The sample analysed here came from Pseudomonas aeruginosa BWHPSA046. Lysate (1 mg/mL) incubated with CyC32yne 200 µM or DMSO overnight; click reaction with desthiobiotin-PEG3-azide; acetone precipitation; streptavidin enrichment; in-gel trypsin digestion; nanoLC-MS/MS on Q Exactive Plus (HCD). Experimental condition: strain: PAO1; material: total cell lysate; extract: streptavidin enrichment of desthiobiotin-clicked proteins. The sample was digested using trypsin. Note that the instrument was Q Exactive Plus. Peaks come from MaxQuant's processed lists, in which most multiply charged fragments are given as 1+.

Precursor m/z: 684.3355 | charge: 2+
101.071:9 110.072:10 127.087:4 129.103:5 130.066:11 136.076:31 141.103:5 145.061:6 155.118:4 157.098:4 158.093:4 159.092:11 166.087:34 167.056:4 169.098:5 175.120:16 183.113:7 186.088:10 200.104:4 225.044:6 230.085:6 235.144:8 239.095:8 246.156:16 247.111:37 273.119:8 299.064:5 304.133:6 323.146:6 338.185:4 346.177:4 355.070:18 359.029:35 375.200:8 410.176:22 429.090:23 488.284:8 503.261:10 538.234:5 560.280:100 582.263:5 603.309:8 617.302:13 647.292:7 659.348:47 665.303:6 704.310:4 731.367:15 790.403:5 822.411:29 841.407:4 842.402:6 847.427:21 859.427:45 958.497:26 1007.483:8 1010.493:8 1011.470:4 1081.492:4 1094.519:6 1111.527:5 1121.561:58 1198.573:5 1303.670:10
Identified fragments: 175.120 y1 +R | 375.200 y3 +AE | 488.284 y4 +I | 603.309 y5 +D | 731.367 y6 +Q | 859.427 y7 +Q | 958.497 y8 +V | 1121.561 y9 +Y | 247.111 b2 +VM[Oxidation] | 410.176 b3 +Y | 158.093 y1-17 | 842.402 y7-17 | 183.113 b2-64 | 346.177 b3-64 | 538.234 int. M[Oxidation]YVQ | 101.071 immonium Q | 136.076 immonium Y
Interpretation: VM[Oxidation]YVQQDIAER
Probability: 99%
Modified residues: oxidation on M2
Calculated mass: 1366.6551 Da
Precursor error: +1.0 ppm
Intensity explained: 35%
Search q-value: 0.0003
Observed mass: 1366.656 Da